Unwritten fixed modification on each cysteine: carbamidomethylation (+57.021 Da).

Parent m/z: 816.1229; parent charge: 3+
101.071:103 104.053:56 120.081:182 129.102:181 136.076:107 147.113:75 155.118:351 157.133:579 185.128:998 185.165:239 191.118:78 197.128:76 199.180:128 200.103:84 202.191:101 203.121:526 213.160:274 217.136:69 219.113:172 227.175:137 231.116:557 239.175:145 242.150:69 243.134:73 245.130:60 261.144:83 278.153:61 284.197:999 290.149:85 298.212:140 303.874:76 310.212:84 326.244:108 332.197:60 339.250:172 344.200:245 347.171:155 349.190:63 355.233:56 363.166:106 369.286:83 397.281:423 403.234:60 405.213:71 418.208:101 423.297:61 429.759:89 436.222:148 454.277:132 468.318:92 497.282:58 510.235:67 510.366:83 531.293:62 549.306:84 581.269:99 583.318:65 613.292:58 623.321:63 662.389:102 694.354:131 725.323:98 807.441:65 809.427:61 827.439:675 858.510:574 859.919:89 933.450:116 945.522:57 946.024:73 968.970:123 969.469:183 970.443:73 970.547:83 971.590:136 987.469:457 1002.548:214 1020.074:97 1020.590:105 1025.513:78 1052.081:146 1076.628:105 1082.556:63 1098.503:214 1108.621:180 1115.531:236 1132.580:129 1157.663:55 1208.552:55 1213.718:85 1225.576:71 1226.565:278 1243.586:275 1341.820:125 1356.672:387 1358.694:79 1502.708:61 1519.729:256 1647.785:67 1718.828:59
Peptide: VMLVNSM(+15.99)NTVKELLPVLISAMK
ID confidence: 99%
Elemental formula: C108H192N26O31S3
Error: +2.4 ppm
Matched intensity: 27%
Bond coverage: 14 of 21
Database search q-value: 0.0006
Protein: Vinculin (VCL, P18206)
Position in protein: 189-210
Organism: Homo sapiens
Fragment matches: 104.053 immonium M, 129.102 y1-H2O, 147.113 y1, 203.121 a2, 231.116 b2, 278.153 y2, 310.212 internal LPV, 326.244 internal VLI, 344.200 b3, 349.190 y3, 418.208 y4-H2O, 423.297 internal LLPV, 429.759 y8++, 436.222 y4, 531.293 y5-H2O, 549.306 y5, 662.389 y6, 858.510 y8, 945.522 y17++, 946.024 y17++ M+1, 970.547 y18-CH4SO++, 971.590 y9, 1002.548 y18++, 1052.081 y19++, 1076.628 y20-CH4SO++, 1108.621 y20++, 1213.718 y11, 1341.820 y12

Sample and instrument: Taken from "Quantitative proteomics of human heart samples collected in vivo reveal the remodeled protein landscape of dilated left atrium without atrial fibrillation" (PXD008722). In terms of species, the sample is from Homo sapiens. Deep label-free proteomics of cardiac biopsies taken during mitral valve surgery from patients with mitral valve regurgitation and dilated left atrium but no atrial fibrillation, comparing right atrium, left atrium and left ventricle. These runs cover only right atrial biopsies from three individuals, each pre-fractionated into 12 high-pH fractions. Sample conditions: material: right atrium biopsy; clinical group: mitral valve regurgitation; fraction: 7. Digestion: trypsin. Note that the data were acquired on Q Exactive with HCD fragmentation.